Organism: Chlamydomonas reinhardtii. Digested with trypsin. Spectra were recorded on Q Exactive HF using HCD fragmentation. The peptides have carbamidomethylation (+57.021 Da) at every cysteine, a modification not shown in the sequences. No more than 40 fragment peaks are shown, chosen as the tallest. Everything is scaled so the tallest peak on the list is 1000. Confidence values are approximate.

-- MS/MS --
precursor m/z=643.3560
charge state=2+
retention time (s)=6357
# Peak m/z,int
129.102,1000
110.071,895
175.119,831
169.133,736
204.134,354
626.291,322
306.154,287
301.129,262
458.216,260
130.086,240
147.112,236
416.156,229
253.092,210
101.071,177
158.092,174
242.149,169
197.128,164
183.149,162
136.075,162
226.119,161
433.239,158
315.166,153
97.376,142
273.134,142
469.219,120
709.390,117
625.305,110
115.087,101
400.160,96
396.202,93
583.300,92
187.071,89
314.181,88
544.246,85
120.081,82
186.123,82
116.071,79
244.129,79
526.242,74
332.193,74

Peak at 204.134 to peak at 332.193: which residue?
Measured gap 128.059 versus residue mass 128.059: a match to glutamine (Q).

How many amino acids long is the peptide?
Residue count: 11.

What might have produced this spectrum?
PVKDHYLTQGK [0.99]

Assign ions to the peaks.
101.07 (imm Q); 110.07 (imm H); 129.10 (y1-18); 130.09 (y1-17); 136.08 (imm Y); 147.11 (y1); 169.13 (a2); 186.12 (y2-18); 197.13 (b2); 204.13 (y2); 314.18 (y3-18); 315.17 (y3-17); 332.19 (y3); 416.16 (int(DHY)); 433.24 (y4); 709.39 (y6)

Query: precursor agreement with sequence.
The m/z should be 643.3486 in theory, so the error is +11.5 ppm.